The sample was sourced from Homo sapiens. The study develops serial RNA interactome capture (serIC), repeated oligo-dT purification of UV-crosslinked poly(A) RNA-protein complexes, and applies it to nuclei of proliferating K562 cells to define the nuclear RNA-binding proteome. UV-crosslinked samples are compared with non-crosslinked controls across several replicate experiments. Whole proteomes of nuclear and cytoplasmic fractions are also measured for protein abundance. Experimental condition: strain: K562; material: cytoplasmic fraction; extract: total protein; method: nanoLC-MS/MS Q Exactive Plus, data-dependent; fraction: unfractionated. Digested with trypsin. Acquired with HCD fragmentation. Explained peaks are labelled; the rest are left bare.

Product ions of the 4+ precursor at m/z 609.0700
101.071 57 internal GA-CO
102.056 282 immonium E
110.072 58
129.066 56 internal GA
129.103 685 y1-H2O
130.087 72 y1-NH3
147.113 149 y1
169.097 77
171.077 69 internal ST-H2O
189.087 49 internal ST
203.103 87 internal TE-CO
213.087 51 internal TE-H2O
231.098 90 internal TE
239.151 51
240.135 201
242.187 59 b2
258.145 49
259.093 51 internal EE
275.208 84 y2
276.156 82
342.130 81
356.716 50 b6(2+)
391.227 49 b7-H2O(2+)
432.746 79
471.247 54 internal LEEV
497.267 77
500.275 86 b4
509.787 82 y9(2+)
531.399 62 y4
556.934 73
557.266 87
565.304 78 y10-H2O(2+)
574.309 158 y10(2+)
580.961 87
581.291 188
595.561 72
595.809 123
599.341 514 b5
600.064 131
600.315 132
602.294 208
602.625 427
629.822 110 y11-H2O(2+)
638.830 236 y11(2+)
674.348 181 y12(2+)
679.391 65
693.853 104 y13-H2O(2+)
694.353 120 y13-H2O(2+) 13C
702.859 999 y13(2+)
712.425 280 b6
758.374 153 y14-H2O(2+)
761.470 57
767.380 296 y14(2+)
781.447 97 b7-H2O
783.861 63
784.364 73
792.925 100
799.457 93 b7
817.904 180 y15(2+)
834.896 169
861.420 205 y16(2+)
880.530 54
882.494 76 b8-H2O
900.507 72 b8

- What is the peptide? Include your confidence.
  KLEEVLSTEGAEENGNSDKKKK, probability 99%

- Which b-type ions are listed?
  b2, b4, b5, b6, b7 and b8.

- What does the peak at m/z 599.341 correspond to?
  The ion at m/z 599.341 is b5, corresponding to the first 5 residues (KLEEV), charge 1+.